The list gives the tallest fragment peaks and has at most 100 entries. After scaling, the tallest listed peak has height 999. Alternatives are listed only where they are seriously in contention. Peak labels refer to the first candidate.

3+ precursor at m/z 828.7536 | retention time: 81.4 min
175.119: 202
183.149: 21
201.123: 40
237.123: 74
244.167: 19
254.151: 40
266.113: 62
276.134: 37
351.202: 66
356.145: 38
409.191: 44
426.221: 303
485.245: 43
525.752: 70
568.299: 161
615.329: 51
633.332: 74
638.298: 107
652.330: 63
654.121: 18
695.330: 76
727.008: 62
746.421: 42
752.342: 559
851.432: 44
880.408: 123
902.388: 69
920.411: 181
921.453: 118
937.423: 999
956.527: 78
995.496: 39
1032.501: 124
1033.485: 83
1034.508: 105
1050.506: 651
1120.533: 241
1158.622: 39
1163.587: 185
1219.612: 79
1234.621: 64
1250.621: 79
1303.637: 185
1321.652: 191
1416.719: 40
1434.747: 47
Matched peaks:
- y1+, 175.12
- SL internal, 201.12
- b3-H2O+, 266.11
- y3-NH3+, 409.19
- y3+, 426.22
- b10++, 525.75
- b6-H2O+, 615.33
- b6+, 633.33
- y5+, 638.30
- b13-H2O++, 652.33
- y6+, 695.33
- b7+, 746.42
- y7+, 752.34
- y8+, 880.41
- y9-NH3+, 920.41
- y9+, 937.42
- b10-H2O+, 1032.50
- y10-NH3+, 1033.49
- b10+, 1050.51
- b11+, 1163.59
- b12+, 1234.62
- y12+, 1250.62
- b13-H2O+, 1303.64
- b13+, 1321.65
- b14-H2O+, 1416.72
- b14+, 1434.75
Hits:
1) EGPLVHIGSC[Carbamidomethyl]IASLLGQGGPDNHR [0.99]
Intensity explained: 77%
Precursor neutral mass: 2483.239 Da

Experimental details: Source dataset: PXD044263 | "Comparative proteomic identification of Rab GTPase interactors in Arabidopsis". Material from Arabidopsis thaliana was analysed. Proteins were subjected to digestion with trypsin. What were the spectra measured on? Q Exactive.